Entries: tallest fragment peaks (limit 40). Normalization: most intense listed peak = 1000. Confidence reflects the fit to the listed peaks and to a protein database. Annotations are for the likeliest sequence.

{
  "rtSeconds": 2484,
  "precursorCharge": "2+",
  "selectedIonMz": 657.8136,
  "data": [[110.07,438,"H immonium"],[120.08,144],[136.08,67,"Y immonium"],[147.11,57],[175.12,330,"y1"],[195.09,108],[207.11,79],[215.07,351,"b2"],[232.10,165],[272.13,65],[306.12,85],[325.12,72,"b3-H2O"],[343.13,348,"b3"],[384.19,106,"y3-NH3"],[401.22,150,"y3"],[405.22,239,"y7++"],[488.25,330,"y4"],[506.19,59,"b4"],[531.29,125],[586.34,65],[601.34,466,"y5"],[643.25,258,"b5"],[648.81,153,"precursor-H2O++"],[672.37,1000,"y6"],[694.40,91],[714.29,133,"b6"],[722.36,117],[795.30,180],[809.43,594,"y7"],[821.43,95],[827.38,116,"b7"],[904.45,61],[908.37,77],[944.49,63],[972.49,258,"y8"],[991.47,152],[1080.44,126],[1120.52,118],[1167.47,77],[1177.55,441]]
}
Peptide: (+27.99)-GEQYHALSPER 0.85
Modifications: formylation on the N-terminus
Calculated mass: 1313.6000 Da
Precursor mass error: +9.6 ppm
Matched intensity: 69%
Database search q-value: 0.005
Observed mass: 1313.613 Da
Residues whose order the peaks leave open: G1-E2, P9-E10

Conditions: The proteins had been digested by trypsin. Spectra were recorded on Orbitrap Fusion Lumos using HCD fragmentation.